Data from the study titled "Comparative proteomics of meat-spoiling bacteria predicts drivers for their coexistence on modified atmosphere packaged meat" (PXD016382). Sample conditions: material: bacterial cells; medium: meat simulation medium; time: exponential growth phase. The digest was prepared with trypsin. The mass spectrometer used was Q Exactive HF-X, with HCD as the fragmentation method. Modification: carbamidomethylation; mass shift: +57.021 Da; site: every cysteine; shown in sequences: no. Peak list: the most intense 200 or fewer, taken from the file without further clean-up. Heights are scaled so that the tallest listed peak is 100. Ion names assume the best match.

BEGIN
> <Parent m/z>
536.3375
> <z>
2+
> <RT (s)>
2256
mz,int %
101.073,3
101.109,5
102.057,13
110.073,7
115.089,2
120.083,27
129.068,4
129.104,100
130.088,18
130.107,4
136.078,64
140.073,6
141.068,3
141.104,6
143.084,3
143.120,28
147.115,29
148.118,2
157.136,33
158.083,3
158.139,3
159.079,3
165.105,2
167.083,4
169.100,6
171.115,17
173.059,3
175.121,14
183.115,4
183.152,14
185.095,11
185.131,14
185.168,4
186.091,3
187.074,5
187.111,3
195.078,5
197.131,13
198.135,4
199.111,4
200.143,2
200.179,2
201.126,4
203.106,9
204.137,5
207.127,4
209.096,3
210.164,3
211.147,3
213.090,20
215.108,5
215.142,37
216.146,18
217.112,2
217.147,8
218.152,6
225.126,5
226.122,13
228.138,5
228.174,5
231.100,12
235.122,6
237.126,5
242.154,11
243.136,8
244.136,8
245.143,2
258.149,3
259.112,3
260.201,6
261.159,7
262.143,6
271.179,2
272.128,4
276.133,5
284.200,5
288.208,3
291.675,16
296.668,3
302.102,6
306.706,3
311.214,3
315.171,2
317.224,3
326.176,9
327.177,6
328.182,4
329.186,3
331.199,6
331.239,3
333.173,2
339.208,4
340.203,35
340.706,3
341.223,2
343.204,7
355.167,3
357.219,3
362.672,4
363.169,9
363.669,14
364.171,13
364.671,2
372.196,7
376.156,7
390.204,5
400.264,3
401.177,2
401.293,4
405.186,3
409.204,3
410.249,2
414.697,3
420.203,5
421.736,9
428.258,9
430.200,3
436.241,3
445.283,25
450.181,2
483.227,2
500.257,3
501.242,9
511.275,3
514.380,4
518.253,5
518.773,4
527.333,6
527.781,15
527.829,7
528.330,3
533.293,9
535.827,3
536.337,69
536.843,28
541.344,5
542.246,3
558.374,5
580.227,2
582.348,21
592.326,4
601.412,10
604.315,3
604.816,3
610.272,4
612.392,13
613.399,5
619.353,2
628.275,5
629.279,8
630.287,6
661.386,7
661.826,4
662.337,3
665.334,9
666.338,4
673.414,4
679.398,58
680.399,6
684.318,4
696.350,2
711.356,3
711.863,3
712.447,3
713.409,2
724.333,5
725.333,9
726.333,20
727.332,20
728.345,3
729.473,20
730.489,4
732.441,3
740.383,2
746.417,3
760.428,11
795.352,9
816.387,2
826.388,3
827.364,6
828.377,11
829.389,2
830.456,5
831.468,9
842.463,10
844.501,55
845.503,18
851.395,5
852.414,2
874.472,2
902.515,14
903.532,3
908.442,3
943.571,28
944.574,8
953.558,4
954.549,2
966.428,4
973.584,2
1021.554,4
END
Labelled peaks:
| m/z | ion |
|---|---|
| 175.121 | y1+ +R |
| 288.208 | y2+ +L |
| 401.293 | y3+ +L |
| 514.380 | y4+ +I |
| 601.412 | y5+ +S |
| 729.473 | y6+ +Q |
| 844.501 | y7+ +D |
| 943.571 | y8+ +V |
| 228.174 | b2+ +KV |
| 343.204 | b3+ +D |
| 271.179 | y2-NH3+ |
| 712.447 | y6-NH3+ |
| 210.164 | b2-H2O+ |
| 211.147 | b2-NH3+ |
| 326.176 | b3-NH3+ |
| 101.109 | a1+ |
| 200.179 | a2+ |
| 527.333 | p-H2O++ |
| 527.829 | p-NH3++ |
| 536.337 | p++ |
| 101.073 | Imm-Q |
| 528.330 | p-NH3++ iso1 |
| 536.843 | p++ iso1 |
| 845.503 | y7+ iso1 |
| 944.574 | y8+ iso1 |
Candidates, best first:
  KVDQSILLR, probability 0.90
PTMs: none
Intensity explained: 19%
Cleavages seen: 8 of 8
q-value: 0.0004
Stretches of unproven order: none
Apparently also in the isolation window: GIAASDGVAIAK (2+, m/z 536.81): y1+ 147.115, b2+ 171.115, y2+ 218.152, b3+ 242.154, y3+ 331.239, y6+ 558.374, y8+ 760.428, y9+ 831.468